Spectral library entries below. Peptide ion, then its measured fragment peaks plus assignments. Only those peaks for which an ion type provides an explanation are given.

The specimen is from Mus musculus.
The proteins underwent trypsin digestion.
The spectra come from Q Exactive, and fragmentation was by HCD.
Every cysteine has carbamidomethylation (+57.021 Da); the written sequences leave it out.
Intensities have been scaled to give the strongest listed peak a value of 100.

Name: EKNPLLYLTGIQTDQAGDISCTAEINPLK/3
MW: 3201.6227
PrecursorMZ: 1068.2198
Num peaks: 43
240.134 13 b2-H2O
244.092 5 int(DQ)
258.144 4 b2
277.154 3 int(LY)
325.187 13 int(NPL)
345.140 11 int(QTD)
354.178 4 b3-H2O
357.249 40 y3
372.187 16 b3
400.219 4 int(TGIQ)
435.224 3 int(YLTG)
438.274 6 int(NPLL)
454.269 6 y4-NH3
471.294 42 y4
564.314 14 b5-H2O
582.323 4 b5
584.376 18 y5
677.397 18 b6-H2O
695.406 25 b6
713.418 17 y6
784.458 21 y7
840.454 17 b7-H2O
858.470 22 b7
885.513 19 y8
943.555 4 a8
953.549 10 b8-H2O
971.547 19 b8
979.505 4 b18++
1045.530 30 y9
1072.604 6 b9
1129.634 6 b10
1132.566 100 y10
1224.680 4 b11-H2O
1242.723 21 b11
1245.659 32 y11
1360.681 16 y12
1370.783 5 b12
1417.700 74 y13
1488.732 29 y14
1599.785 5 y15-NH3
1616.798 5 y15
1731.823 15 y16
1832.873 4 y17
How sure: 99%